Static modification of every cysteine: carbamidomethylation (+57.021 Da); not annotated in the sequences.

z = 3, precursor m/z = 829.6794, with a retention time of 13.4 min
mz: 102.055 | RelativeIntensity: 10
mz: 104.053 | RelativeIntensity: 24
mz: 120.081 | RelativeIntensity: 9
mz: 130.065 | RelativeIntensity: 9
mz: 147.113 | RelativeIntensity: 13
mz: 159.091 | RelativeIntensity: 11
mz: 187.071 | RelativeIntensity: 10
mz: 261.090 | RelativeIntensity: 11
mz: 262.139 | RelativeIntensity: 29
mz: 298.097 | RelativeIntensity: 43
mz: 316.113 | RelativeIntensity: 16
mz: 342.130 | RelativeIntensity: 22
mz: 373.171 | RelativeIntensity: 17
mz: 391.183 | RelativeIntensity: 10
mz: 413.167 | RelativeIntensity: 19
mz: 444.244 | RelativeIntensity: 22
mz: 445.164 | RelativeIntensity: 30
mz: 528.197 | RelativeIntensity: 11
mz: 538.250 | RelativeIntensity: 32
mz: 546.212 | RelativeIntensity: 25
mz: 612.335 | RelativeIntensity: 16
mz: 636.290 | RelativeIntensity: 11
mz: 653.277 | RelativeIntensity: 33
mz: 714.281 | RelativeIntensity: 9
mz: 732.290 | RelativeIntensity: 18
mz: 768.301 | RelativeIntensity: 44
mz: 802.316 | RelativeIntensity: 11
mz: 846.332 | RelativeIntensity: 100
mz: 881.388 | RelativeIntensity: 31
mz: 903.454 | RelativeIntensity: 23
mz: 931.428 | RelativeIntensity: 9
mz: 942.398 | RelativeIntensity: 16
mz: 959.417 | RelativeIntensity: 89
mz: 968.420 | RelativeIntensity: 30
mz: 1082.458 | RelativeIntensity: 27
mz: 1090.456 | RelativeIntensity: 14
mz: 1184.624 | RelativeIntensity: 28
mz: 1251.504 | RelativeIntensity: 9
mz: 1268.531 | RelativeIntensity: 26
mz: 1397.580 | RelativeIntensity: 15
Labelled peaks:
147.113 → y1
262.139 → y2
391.183 → y3
538.250 → y4
653.277 → y5
768.301 → y6
881.388 → y7
968.420 → y8
1082.458 → y9
1268.531 → y11
1397.580 → y12
298.097 → b2
445.164 → b3
546.212 → b4
732.290 → b5
846.332 → b6
959.417 → b7
1090.456 → b8
373.171 → y3-H2O
1251.504 → y11-NH3
528.197 → b4-H2O
714.281 → b5-H2O
942.398 → b7-NH3
931.428 → a7
187.071 → internal EG
261.090 → internal ME
316.113 → internal EGE
102.055 → imm E
104.053 → imm M
120.081 → imm F
159.091 → imm W
Best hit: CHFTWNLMEGENSLDDFEDK (confidence 0.99)
Mods: only the fixed ones; Elemental formula: C107H151N27O38S2; Matched intensity: 83%; Bond coverage: 17 of 19; Neutral mass: 2486.016 Da; Order taken from the database: C1-H2, G10-E11

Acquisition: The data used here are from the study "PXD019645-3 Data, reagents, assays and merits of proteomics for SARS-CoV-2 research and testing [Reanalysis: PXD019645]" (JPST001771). The peptides come from proteins digested with trypsin. Which instrument? Orbitrap Fusion Lumos.